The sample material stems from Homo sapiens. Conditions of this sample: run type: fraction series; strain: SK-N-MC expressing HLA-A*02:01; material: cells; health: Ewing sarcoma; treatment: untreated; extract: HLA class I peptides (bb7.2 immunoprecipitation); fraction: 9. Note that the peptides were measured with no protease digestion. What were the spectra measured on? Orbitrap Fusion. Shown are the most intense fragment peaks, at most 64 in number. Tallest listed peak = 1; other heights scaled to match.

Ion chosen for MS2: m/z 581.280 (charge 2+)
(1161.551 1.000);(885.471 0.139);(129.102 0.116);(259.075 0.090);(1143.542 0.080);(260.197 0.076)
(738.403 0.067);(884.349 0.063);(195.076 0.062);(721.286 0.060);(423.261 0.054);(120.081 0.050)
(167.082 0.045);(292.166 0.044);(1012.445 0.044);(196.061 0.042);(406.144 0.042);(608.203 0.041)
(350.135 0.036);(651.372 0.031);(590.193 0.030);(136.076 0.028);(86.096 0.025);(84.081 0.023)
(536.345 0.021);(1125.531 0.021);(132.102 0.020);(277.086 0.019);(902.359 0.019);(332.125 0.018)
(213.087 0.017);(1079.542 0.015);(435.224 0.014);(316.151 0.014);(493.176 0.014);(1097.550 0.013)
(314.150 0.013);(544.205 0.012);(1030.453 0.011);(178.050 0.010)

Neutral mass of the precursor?
1160.545 Da. Working: subtract the proton mass 1.00728 from the m/z, then multiply by 2.

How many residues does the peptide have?
Residue count: 9.

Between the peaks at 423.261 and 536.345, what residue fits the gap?
A residue mass of 113.084, that of leucine or isoleucine (L/I), matches the observed gap of 113.084.

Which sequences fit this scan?
EM[+15.9949]FSDIYKI [99%]

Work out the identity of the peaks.
p	1161.55
y7	885.47
b2-H2O	259.08
y2	260.20
y6	738.40
b7-H2O	884.35
b6-H2O	721.29
y3	423.26
imm F	120.08
b8-H2O	1012.45
b3-H2O	406.14
b5-H2O	608.20
internal FSD	350.14
y5	651.37
imm Y	136.08
imm L/I	86.10
imm K-NH3	84.08
y4	536.35
y1	132.10
b2	277.09
b7	902.36
internal FSD-H2O	332.13
b2-CH4SO	213.09
internal SDI	316.15
b4-H2O	493.18
b8	1030.45

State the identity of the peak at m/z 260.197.
Peak m/z 260.197 -> y2: the last 2 residues (KI), charge 1+.

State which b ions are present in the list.
b2, b7 and b8.

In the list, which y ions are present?
y1, y2, y3, y4, y5, y6 and y7.

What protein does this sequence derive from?
Translationally-controlled tumor protein (TPT1, P13693), residues 12 to 20 (shared; other genes: 1).